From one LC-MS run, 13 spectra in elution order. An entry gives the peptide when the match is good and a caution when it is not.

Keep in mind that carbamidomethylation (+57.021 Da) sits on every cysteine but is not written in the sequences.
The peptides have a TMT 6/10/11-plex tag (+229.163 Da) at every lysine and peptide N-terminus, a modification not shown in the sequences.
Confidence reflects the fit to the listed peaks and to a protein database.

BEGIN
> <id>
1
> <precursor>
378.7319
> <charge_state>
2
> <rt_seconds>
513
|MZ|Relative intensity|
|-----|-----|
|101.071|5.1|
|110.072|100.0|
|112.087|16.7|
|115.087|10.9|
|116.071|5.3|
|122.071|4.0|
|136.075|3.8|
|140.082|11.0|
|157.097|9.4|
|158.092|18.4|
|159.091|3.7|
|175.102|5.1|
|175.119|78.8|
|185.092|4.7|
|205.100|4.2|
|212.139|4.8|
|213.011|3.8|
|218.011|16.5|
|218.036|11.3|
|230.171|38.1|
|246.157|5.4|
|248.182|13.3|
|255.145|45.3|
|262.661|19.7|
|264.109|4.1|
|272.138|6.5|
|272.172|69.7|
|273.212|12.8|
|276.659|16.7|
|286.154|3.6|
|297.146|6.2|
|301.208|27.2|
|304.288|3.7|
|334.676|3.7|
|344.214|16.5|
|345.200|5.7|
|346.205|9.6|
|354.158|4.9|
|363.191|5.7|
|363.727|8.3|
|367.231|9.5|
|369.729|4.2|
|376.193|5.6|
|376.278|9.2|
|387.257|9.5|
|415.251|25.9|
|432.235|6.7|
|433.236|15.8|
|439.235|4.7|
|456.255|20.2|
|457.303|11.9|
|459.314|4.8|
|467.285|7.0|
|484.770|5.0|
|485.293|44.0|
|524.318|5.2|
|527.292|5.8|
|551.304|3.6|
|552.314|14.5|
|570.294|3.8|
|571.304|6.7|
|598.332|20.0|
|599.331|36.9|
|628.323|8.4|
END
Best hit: unassigned
Precursor neutral mass: 755.449 Da

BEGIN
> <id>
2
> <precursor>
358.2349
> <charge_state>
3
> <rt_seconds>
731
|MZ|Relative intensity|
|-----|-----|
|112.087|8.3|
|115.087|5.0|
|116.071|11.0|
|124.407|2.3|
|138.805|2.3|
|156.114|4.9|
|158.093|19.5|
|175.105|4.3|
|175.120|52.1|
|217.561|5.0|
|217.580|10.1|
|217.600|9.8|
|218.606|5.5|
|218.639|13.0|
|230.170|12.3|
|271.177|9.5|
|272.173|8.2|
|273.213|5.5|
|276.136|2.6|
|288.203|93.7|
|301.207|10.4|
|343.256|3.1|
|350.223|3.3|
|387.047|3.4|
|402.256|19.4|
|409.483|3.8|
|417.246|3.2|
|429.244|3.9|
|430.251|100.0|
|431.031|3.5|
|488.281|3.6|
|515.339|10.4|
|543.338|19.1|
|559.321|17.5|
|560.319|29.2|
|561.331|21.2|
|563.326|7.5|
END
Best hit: no confident match
Precursor neutral mass: 1071.683 Da

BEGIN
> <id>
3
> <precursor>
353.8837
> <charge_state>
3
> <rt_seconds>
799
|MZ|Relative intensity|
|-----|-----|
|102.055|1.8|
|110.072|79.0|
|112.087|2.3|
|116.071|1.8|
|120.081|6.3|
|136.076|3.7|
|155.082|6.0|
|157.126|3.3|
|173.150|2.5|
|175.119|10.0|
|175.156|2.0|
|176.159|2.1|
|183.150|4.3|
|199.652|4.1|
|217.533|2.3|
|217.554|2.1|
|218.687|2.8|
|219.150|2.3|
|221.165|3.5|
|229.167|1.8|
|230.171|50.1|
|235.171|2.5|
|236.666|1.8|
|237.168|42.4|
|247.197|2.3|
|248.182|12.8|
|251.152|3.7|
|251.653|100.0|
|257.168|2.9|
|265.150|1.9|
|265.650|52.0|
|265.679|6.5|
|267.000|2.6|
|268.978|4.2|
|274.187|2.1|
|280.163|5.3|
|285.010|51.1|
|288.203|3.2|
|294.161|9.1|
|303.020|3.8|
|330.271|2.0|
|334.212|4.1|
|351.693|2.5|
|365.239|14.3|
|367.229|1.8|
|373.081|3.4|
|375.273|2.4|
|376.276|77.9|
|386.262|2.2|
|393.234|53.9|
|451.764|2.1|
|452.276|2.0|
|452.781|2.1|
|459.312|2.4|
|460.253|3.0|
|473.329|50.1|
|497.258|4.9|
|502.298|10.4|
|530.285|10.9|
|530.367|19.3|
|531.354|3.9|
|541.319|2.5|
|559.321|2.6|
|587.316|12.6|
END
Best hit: unassigned
Precursor neutral mass: 1058.629 Da

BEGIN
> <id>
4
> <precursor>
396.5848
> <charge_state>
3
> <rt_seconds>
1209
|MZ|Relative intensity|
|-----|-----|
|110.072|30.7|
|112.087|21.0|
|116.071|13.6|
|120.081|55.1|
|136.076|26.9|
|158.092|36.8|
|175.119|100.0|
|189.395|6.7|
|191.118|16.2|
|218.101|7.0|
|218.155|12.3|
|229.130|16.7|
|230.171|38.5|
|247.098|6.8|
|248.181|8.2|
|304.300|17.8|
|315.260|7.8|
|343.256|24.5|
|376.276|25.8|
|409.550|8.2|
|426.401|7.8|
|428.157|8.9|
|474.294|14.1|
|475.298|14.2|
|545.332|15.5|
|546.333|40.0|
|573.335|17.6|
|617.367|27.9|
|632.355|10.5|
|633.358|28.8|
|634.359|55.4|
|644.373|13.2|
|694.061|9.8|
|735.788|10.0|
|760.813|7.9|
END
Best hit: no peptide assigned
Precursor neutral mass: 1186.733 Da

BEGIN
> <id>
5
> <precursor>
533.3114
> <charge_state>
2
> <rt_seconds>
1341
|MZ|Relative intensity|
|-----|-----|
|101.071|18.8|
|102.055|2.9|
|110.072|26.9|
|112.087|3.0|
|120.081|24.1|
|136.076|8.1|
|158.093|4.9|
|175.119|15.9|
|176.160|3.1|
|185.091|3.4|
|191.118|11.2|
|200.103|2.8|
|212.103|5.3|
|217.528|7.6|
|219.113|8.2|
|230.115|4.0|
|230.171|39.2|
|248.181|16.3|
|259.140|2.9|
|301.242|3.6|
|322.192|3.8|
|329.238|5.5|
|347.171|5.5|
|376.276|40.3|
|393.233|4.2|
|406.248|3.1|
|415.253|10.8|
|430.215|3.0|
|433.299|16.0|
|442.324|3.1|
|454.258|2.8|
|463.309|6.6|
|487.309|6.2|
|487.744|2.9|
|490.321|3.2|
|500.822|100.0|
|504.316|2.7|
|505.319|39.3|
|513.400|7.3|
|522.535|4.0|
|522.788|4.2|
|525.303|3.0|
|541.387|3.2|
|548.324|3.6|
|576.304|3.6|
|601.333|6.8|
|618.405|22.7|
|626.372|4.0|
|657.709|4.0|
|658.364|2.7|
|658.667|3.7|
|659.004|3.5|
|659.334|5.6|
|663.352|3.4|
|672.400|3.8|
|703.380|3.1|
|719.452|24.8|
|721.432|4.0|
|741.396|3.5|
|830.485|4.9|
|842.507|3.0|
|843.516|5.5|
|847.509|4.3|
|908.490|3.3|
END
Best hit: unidentified
Precursor neutral mass: 1064.608 Da

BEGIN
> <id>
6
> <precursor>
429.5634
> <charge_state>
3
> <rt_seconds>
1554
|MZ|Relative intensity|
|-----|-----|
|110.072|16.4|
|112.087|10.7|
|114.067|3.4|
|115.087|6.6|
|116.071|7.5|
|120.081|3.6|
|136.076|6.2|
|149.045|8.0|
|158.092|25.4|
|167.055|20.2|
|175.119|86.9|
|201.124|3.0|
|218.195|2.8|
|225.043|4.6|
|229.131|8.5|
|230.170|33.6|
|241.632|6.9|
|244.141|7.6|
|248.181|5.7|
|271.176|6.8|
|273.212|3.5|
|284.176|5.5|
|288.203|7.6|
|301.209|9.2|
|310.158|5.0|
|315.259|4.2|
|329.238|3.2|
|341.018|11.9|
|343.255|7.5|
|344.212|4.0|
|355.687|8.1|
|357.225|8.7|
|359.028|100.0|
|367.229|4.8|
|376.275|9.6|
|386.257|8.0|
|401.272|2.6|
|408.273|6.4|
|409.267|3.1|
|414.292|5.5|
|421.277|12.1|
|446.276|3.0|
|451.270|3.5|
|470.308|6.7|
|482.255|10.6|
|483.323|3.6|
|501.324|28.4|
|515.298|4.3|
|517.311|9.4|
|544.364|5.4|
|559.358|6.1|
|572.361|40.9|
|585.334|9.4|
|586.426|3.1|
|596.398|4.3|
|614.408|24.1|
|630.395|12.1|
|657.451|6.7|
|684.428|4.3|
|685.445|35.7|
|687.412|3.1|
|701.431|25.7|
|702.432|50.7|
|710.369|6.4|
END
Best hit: no reliable match
Precursor neutral mass: 1285.668 Da

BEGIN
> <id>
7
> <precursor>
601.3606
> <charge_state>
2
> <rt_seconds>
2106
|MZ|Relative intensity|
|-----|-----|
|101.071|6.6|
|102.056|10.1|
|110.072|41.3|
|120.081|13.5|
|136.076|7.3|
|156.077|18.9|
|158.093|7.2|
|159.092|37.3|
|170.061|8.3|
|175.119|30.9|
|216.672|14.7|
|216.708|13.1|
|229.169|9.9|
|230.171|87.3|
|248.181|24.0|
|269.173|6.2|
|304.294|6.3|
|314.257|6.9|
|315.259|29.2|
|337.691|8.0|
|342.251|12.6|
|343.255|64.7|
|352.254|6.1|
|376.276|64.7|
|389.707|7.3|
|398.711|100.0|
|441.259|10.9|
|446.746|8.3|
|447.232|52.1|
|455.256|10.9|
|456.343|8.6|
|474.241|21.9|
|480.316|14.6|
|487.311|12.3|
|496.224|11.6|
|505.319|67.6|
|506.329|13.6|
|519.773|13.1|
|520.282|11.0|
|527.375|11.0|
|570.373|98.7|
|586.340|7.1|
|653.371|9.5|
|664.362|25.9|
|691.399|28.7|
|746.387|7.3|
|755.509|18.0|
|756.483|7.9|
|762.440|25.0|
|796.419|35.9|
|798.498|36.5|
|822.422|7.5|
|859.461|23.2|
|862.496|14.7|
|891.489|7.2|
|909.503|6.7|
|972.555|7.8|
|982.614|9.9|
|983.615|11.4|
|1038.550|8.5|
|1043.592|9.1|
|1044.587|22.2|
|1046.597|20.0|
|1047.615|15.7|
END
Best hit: ILAIDGGGTR (confidence 0.70)
Precursor neutral mass: 1200.707 Da
What each peak is: [(230.171, "cleaved tag"), (343.255, "b1"), (447.232, "y5"), (175.119, "y1"), (315.259, "a1"), (859.461, "y9"), (527.375, "b3"), (456.343, "b2"), (746.387, "y8"), (158.093, "y1-NH3")]
Likely interfering peptide: LHGSGDLEAWEK [z=3] - y1 376.276, b2 480.316, y2 505.319, y3 691.399, y4 762.440, b6 796.419, b7 909.503, b8 1038.550

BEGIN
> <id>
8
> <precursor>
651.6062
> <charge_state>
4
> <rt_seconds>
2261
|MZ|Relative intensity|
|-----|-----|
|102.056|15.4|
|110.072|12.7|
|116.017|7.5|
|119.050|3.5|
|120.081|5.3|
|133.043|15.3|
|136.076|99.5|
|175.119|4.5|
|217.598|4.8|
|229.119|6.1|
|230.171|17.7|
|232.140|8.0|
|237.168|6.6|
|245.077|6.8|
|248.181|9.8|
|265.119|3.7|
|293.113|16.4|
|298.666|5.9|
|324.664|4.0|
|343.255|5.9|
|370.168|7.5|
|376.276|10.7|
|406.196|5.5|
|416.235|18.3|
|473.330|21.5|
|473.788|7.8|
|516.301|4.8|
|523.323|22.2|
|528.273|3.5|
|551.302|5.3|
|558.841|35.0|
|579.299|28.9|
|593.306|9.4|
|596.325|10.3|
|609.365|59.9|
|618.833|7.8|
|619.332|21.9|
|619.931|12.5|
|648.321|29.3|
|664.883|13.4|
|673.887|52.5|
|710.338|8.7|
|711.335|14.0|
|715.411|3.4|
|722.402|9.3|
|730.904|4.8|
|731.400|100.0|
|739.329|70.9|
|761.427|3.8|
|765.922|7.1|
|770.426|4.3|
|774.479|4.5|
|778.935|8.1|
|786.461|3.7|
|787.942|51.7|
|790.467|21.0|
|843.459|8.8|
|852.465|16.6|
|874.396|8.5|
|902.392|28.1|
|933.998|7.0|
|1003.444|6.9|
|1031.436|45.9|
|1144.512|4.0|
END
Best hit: unassigned
Precursor neutral mass: 2602.396 Da
Several fragments fit a peptide of similar m/z: GEYCYELDETAVRPGYPK [z=4] - y1 376.276, b2 416.235, y2 473.330, b3 579.299, b4 739.329, y5 790.467, b5 902.392, b6 1031.436, b7 1144.512

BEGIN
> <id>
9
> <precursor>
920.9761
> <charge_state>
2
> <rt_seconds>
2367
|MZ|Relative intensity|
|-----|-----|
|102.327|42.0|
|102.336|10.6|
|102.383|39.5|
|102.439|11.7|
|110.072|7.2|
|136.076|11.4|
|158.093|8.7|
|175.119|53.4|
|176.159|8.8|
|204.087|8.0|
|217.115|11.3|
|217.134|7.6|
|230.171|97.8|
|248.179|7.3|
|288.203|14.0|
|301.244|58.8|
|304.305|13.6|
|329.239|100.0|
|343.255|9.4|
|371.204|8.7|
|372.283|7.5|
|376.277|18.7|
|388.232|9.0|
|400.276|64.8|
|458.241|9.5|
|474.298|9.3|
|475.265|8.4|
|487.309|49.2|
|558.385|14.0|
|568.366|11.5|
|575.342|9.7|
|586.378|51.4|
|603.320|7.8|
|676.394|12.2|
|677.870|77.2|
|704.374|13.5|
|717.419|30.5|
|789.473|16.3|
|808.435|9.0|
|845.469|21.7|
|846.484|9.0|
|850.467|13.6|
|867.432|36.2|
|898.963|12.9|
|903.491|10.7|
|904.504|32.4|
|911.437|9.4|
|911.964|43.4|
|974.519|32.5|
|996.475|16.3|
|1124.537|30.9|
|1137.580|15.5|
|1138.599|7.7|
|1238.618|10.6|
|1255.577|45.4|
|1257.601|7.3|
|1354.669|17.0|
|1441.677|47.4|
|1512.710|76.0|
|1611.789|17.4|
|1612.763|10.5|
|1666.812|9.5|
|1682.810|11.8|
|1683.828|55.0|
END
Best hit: not identified
Precursor neutral mass: 1839.938 Da

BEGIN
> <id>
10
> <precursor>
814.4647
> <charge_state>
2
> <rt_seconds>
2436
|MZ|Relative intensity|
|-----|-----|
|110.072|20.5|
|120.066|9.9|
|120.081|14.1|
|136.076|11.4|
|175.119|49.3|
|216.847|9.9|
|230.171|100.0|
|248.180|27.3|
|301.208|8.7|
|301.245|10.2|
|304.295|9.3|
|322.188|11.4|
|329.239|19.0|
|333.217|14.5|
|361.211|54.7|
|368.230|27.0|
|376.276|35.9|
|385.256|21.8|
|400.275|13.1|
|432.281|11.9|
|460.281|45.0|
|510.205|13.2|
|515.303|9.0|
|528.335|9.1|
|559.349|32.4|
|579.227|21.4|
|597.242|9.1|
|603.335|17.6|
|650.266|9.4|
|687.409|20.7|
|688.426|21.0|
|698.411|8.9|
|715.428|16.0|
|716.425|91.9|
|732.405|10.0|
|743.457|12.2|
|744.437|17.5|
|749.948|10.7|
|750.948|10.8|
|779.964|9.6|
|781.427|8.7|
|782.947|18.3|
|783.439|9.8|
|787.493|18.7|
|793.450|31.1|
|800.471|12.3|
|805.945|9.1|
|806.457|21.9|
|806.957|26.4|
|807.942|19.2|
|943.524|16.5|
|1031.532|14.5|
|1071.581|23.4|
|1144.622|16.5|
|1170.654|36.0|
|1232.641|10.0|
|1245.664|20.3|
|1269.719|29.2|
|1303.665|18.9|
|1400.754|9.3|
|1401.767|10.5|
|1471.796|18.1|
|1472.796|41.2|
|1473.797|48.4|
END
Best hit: none found
Precursor neutral mass: 1626.915 Da

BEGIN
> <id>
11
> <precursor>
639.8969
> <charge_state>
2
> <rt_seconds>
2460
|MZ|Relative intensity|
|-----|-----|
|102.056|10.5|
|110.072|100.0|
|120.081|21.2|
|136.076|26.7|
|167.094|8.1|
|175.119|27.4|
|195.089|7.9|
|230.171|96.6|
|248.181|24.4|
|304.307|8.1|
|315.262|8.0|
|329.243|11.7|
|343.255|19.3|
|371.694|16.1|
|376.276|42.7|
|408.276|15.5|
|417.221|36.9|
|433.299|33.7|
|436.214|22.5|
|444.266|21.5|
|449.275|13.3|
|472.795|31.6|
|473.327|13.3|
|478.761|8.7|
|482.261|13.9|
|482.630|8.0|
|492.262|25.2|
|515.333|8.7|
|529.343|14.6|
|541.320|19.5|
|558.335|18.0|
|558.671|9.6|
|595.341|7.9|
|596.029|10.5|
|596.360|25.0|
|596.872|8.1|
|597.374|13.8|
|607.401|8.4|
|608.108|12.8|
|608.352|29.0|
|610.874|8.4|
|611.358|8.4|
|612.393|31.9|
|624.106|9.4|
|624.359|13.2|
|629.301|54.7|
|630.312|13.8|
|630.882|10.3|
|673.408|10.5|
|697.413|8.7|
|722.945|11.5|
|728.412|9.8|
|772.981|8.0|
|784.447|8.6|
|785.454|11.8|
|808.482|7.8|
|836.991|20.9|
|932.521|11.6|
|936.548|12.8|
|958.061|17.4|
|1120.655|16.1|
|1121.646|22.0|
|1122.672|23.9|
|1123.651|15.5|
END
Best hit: IQSLMTK (confidence 0.55); else LQSMLTK (confidence 0.05)
More than one peptide fits the precursor and some of the fragments.
Precursor neutral mass: 1277.779 Da
What each peak is, assuming the first: [(230.171, "cleaved tag"), (376.276, "y1"), (608.352, "y3"), (541.320, "b3-NH3"), (343.255, "b1"), (558.335, "b3"), (936.548, "y6"), (785.454, "b5-NH3"), (630.882, "precursor-H2O 2+"), (784.447, "b5-H2O"), (315.262, "a1"), (808.482, "y5")]

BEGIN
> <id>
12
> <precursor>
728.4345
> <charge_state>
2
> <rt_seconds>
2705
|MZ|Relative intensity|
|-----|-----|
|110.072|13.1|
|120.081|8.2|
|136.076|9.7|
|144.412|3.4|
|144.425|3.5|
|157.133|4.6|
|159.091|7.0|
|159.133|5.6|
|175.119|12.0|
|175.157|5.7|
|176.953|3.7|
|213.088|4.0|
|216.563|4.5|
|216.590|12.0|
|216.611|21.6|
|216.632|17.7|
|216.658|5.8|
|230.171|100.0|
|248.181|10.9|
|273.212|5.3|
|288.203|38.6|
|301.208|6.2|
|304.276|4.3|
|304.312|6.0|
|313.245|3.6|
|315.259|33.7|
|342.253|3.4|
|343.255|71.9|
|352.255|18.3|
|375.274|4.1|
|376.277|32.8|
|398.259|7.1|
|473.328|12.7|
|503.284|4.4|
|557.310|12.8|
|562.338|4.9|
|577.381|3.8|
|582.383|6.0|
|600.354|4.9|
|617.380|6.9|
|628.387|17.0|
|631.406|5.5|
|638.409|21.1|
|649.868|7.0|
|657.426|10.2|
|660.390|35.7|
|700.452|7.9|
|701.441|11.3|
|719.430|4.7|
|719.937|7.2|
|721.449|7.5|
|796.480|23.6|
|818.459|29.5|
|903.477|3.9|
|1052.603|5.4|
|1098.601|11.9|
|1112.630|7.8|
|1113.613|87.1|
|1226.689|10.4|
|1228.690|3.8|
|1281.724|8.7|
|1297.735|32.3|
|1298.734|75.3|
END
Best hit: not identified
Precursor neutral mass: 1454.854 Da

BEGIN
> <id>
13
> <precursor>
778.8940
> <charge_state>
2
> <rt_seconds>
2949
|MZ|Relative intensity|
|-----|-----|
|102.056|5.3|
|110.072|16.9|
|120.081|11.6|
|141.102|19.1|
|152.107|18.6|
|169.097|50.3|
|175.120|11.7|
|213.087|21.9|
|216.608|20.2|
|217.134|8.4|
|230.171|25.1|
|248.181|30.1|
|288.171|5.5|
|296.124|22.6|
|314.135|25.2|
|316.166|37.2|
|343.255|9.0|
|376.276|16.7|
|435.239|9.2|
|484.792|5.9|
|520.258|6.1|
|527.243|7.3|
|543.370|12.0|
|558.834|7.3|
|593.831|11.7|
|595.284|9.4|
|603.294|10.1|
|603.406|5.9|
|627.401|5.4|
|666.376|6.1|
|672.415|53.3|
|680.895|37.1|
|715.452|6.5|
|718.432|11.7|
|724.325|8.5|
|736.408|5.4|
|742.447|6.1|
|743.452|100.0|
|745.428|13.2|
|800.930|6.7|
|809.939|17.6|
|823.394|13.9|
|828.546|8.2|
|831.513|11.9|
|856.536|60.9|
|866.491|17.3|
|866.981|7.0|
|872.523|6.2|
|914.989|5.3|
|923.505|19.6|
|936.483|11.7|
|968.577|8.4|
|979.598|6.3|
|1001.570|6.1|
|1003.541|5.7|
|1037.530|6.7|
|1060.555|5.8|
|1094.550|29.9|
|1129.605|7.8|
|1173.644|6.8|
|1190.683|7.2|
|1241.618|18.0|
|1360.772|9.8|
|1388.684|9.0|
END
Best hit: no confident match
Precursor neutral mass: 1555.773 Da

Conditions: The sample was obtained from Rattus norvegicus. Digest: trypsin. Mass spectrometer: Q Exactive HF. Fragmentation method: HCD.